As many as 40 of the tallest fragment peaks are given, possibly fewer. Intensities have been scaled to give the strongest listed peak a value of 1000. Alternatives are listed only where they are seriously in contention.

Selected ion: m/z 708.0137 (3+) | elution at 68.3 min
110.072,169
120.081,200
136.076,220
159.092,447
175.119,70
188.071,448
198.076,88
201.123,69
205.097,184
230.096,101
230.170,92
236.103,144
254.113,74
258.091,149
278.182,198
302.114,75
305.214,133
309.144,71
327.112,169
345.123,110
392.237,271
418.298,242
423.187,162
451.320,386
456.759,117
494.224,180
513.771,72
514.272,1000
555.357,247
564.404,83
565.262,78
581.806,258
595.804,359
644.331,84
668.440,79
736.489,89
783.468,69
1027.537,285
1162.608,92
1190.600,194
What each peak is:
205.097,y1 +W
418.298,b1 +(tmtpro)-L
555.357,b2 +H
278.182,b2(2+)
668.440,b3 +L
783.468,b4 +D
392.237,b4(2+)
456.759,b5(2+) +E
1027.537,b6 +D
514.272,b6(2+)
1190.600,b7 +Y
595.804,b7(2+)
644.331,b8(2+) +P
302.114,y2-17
1162.608,a7
201.123,int. SL
230.096,int. PC(cam)-28
258.091,int. PC(cam)
327.112,int. PC(cam)S-18
345.123,int. PC(cam)S
110.072,immonium H
136.076,immonium Y
159.092,immonium W
305.214,intact tag
Assignment: (tmtpro)-LHLDEDYPC(cam)SLVGNW (prob. 0.99)
Modified residues: a TMTpro tag on the N-terminus and carbamidomethylation on C9
Monoisotopic mass: 2121.0162 Da
Protein: Protein NipSnap homolog 1 (NIPSNAP1, Q9BPW8)
Residues: 98-112
Protein's organism: Homo sapiens
Peptide ends: one end was not made by the enzyme
Order taken from the database: C9-N14

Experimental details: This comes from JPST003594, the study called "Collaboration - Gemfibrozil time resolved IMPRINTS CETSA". Sample organism: Homo sapiens. Conditions of this sample: strain: PC3; fraction: 8. Digestion protease: trypsin. Instrument and fragmentation method: Q Exactive, HCD.